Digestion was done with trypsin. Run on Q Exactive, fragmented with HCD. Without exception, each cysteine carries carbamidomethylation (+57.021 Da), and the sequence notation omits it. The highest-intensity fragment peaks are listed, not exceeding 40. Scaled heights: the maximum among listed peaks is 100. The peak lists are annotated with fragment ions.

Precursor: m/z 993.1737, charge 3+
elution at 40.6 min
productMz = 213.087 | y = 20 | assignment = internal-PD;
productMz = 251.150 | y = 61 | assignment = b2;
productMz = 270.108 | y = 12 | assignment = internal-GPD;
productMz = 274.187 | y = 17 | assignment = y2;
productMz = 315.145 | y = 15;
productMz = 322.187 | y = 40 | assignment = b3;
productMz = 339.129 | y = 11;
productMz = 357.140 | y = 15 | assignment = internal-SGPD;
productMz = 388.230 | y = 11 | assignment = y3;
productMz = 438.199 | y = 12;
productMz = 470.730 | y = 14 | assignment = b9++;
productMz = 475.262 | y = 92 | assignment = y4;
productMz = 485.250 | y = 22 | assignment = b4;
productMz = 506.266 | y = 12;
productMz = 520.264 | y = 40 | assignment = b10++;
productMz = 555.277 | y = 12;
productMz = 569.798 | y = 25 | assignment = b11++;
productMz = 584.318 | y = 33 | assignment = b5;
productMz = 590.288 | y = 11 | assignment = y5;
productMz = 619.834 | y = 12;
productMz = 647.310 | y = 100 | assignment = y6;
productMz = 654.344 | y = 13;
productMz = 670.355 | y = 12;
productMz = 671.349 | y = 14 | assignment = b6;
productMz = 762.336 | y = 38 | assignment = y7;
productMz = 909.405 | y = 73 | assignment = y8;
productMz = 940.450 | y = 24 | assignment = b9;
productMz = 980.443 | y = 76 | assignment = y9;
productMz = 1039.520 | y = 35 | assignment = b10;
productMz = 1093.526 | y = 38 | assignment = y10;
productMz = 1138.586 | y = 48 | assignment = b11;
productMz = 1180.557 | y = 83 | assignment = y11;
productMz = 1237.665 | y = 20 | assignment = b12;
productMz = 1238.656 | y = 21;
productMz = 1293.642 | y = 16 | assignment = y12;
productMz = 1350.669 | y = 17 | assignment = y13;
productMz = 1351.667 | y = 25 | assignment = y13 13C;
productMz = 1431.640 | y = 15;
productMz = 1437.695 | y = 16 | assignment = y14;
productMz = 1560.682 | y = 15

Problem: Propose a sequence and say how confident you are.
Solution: LHAYVSGPDVVVTTTSGISLAFDGDSNVR [0.99]